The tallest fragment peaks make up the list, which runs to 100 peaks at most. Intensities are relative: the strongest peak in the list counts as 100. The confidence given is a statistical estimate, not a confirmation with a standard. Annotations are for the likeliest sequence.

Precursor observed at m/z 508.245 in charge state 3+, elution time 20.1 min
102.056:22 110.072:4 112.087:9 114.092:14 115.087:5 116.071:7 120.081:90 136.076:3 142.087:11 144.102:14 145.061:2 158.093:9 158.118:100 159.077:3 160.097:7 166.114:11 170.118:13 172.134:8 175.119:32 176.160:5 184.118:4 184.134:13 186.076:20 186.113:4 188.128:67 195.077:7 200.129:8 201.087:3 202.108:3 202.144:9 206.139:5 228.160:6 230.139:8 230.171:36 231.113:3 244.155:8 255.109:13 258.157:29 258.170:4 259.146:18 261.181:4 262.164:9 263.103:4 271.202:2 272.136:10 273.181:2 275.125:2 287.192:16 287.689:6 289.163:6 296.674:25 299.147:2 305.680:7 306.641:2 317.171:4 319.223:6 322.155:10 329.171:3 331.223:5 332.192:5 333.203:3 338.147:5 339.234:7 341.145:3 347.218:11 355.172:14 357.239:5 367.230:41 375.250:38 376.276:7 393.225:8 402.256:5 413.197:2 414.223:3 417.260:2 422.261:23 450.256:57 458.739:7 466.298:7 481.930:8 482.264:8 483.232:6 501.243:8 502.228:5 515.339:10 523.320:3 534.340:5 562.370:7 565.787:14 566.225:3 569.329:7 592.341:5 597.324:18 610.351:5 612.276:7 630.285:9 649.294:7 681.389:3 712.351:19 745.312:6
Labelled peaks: 120.081 immonium F, 367.230 b1, 230.171 intact tag, 175.119 y1, 258.157 y2-CH4SO, 296.674 b4-H2O++, 102.056 immonium E, 322.155 y2, 262.164 b3++, 112.087 immonium R-NH3, 158.093 y1-NH3, 649.294 y5-CH4SO, 339.234 a1, 305.680 b4++, 466.298 b2, 502.228 y4-CH4SO, 332.192 b5-H2O++, 610.351 b4, 592.341 b4-H2O, 110.072 immonium H, 184.118 b1++, 523.320 b3, 681.389 b5, 566.225 y4
Best candidate: [+229.1629]-HVGSAEFEDM[+15.9949]R
Reliability: near certain, 99%
Intensity explained: 32%; Cleavages seen: 8 of 10; Source protein: Collagen alpha-6(VI) chain (Col6a6, Q8C6K9); Protein's organism: Mus musculus; Neutral mass: 1521.713 Da; Order not fixed by the main ion series: E6-F7, E8-D9

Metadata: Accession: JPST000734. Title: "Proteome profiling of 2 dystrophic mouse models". organism=Mus musculus. Sample details: strain: C57BL/6 background; material: tibialis anterior muscle; health: mixed: healthy and Duchenne muscular dystrophy models; time: 16 weeks of age; multiplexed genotypes: wild type, mdx, mdx52 (3 mice each); fraction: IEF fraction 61. Proteolysis: trypsin. Fragment spectra were generated by HCD and measured on Q Exactive.